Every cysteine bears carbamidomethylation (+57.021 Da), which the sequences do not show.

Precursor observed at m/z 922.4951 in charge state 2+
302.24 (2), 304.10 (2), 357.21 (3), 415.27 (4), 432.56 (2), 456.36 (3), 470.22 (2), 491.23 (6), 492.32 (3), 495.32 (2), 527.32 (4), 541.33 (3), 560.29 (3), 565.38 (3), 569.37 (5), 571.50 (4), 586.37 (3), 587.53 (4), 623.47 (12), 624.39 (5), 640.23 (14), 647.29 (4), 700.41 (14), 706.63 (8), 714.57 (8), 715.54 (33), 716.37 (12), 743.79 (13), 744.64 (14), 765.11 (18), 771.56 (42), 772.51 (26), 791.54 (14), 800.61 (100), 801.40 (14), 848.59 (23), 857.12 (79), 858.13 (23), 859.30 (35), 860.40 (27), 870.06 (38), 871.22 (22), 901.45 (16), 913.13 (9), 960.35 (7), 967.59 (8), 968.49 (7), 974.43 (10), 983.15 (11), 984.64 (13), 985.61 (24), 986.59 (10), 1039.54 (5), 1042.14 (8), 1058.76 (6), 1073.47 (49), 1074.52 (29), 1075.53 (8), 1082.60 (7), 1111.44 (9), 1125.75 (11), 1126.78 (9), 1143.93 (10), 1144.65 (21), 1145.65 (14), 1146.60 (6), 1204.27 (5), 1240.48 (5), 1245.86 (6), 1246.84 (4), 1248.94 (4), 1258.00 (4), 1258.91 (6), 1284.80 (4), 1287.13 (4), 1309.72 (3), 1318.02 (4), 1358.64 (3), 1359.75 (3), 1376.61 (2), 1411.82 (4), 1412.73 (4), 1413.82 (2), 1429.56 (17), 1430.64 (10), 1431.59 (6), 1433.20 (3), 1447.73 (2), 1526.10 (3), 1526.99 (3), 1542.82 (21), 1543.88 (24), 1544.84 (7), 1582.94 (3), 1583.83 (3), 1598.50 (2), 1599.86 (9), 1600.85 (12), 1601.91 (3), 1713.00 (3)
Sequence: LAPDYDALDVANK[Carbamyl]IGII - good, 90%
Modifications: carbamylation on K13
Formula: C83H134N20O27
Explained intensity: 53%
Cleavages seen: 10 of 16
Protein's organism: Homo sapiens
Order not shown by the fragments: L1-D4, D6-L8
Matched peaks: y3 302.24 | y4 415.27 | b5 560.29 | y5-17 569.37 | y5 586.37 | a6 647.29 | y6 700.41 | b13^2 or y13-18^2 715.54 | y7 771.56 | y7+i 772.51 | b15^2 800.61 | b16^2 or y16-18^2 857.12 | b8 859.30 | y9-18 967.59 | b9 974.43 | y9 985.61 | y9+i 986.59 | b10 1073.47 | b10+i 1074.52 | b11 1144.65 | b11+i 1145.65 | b12-18 1240.48 | y12 1284.80 | b13 1429.56 | b13+i 1430.64 | y13 1447.73 | b14 1542.82 | b14+i 1543.88 | b15 1599.86

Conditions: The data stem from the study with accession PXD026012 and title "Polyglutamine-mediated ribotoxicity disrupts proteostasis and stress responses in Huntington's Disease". The study's record names Homo sapiens and Mus musculus. Conditions of this sample: method: CID, ion trap MS/MS peak list (MaxQuant). Proteins were digested with trypsin. Fragment masses are of low resolution, good to about 0.5 m/z.